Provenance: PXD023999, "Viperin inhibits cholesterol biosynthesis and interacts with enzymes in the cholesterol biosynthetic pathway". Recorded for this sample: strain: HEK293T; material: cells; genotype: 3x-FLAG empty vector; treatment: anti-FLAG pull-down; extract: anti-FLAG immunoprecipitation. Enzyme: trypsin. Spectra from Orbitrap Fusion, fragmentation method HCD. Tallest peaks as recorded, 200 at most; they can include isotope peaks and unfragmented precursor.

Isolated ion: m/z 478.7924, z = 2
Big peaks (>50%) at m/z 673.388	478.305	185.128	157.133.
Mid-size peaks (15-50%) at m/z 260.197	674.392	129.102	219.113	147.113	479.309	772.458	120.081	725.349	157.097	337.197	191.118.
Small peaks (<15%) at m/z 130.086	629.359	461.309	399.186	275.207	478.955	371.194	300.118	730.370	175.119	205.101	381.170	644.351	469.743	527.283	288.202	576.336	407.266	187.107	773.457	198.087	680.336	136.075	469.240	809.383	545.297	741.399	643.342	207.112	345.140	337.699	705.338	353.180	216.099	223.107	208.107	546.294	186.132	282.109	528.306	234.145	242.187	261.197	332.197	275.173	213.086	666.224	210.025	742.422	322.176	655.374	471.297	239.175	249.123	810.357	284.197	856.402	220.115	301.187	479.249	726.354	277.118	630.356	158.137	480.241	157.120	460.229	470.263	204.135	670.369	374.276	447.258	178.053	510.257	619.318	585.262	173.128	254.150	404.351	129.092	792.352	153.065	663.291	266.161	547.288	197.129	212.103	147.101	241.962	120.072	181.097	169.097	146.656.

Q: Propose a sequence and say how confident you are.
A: ALVPDSVKK
Posterior probability: 0.99

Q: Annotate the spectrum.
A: y1 (147.11), y2 (275.21), y3 (374.28), y4 (461.31), y5 (576.34), y6 (673.39), y6^2+ (337.20), y7 (772.46), b2 (185.13), b3 (284.20), y1-H2O (129.10), y1-NH3 (130.09), y6-H2O (655.37), a2 (157.13), internal PDS-H2O (282.11), internal PDS (300.12), internal VPDS (399.19), internal PDSVK (527.28), a2 isotope (158.14), b2 isotope (186.13), y6^2+ isotope (337.70), y6 isotope (674.39), y7 isotope (773.46)

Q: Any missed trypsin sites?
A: 1, after K8.

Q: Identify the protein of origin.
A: Transcription and mRNA export factor ENY2 (ENY2, Q9NPA8), residues 77 to 85.

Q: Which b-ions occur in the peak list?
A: b2 and b3.

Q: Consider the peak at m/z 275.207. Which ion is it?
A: Ion y2 is the peak at m/z 275.207: the last 2 residues (KK), charge 1+.